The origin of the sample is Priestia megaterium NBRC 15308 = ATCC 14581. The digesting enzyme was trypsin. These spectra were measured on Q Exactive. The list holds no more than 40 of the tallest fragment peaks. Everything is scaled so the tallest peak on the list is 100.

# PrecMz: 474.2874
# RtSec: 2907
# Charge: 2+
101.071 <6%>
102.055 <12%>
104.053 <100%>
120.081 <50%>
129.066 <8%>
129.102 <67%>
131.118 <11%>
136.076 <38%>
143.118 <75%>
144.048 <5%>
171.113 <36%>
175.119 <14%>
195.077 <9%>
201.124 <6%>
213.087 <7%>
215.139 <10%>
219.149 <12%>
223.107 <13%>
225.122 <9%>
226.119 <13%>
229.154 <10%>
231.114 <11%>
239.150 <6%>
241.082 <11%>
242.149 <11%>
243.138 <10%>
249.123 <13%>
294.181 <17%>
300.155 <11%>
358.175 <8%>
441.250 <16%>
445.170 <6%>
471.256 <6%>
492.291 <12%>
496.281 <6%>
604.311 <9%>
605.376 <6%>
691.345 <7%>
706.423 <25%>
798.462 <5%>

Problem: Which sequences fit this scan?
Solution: {"IQTIVFAR": 0.99}

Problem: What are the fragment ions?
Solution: 175.12 [y1] | 492.29 [y4] | 605.38 [y5] | 706.42 [y6] | 242.15 [b2] | 225.12 [b2-NH3] | 101.07 [immonium Q] | 120.08 [immonium F]

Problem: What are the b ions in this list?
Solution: b2.